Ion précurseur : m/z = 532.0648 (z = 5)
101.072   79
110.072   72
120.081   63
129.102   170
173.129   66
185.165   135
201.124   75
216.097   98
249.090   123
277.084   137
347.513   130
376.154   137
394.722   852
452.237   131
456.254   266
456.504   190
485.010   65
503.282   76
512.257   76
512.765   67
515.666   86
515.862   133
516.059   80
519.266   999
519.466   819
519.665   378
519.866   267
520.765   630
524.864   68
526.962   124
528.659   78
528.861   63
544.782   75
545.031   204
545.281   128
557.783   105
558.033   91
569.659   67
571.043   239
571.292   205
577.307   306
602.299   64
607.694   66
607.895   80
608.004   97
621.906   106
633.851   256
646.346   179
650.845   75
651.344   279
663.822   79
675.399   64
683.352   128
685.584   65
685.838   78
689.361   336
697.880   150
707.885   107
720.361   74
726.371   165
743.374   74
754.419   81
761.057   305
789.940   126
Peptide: M(ox)EVSQEDDKALQLLHDIREQSR
Est. probability: 0.99
Lower-ranked matches: none
Mods: oxidation on M1 | Explained intensity: 63% | Backbone bonds with an ion: 14 of 21 | Precursor neutral mass: 2655.288 Da | Residues whose order the peaks leave open: M1-E2, S4-Q5, I17-R22
Annotation: 394.722 = y6²⁺; 452.237 = y7²⁺; 520.765 = y8²⁺; 347.513 = y8³⁺; 577.307 = y9²⁺; 633.851 = y10²⁺; 697.880 = y11²⁺; 754.419 = y12²⁺; 503.282 = y12³⁺; 789.940 = y13²⁺; 526.962 = y13³⁺; 569.659 = y14³⁺; 608.004 = y15³⁺; 646.346 = y16³⁺; 689.361 = y17³⁺; 761.057 = y19³⁺; 277.084 = b2; 376.154 = b3; 512.257 = y8-NH3²⁺; 249.090 = a2; 519.266 = precursor-CH4SO⁵⁺; 528.659 = precursor-NH3⁵⁺; 101.072 = imm. Q; 110.072 = imm. H; 519.466 = precursor-CH4SO⁵⁺+i; 519.665 = precursor-CH4SO⁵⁺+2i; 519.866 = precursor-CH4SO⁵⁺+3i; 528.861 = precursor-NH3⁵⁺+i

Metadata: Material from Homo sapiens was analysed. Experimental condition: material: cultured breast cancer cells. Cleavage enzyme: trypsin. Frag. method: HCD.